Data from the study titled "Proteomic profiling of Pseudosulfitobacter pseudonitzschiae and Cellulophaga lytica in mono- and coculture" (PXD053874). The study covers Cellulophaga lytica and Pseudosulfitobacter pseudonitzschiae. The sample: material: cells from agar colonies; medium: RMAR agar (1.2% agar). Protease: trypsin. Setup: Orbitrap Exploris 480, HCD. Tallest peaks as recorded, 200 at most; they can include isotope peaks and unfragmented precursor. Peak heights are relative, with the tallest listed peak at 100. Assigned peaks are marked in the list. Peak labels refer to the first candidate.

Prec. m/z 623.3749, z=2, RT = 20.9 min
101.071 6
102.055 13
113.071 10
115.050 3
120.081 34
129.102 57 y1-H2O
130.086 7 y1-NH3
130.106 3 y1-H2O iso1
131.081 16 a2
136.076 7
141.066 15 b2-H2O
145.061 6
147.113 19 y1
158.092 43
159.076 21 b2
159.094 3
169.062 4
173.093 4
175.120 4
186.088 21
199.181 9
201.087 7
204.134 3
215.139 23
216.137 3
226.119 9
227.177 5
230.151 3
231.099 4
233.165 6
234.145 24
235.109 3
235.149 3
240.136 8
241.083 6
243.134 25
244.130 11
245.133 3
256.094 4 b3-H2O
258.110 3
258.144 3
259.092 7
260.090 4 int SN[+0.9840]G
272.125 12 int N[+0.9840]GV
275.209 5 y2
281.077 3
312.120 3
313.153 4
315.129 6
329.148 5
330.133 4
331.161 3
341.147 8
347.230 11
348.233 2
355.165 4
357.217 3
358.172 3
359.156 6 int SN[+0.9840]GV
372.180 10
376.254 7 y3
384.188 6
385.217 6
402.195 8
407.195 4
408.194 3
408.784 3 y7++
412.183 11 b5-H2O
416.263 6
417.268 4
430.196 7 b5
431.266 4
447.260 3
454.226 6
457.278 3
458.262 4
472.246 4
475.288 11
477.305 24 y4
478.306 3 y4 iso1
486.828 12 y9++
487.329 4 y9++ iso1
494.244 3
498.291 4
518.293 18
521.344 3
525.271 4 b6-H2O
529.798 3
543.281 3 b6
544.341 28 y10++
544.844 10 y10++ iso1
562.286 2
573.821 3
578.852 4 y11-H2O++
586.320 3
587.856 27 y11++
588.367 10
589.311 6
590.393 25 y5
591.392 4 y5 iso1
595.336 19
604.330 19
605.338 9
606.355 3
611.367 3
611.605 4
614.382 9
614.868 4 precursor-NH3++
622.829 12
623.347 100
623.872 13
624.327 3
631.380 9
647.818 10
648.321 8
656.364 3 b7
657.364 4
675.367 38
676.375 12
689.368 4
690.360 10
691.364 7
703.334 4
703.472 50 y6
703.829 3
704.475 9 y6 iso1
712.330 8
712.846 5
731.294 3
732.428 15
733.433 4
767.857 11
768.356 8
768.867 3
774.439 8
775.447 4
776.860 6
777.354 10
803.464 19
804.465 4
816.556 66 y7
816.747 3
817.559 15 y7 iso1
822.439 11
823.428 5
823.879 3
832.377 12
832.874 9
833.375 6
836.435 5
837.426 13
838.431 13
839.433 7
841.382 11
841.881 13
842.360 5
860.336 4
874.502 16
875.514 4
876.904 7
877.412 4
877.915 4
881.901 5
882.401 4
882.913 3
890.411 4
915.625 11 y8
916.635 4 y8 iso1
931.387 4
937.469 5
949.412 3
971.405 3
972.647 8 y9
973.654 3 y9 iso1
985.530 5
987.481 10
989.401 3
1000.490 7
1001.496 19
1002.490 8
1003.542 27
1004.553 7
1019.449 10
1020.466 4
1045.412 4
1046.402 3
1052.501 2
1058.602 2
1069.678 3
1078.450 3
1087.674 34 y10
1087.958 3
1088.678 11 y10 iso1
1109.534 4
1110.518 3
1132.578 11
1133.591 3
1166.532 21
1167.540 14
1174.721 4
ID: ASN[+0.9840]GVILITTKK
Match confidence: almost certain, 99%
Chemical formula: C55H100N14O18; Monoisotopic mass: 1244.7340 Da; Error: +1.0 ppm; Bond coverage: 11 of 11; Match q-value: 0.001; Protein: TonB-dependent receptor plug (Celly_2491, F0RI27); Residues: 224-235; Organism: Cellulophaga lytica; Precursor neutral mass: 1244.735 Da; Order taken from the database: none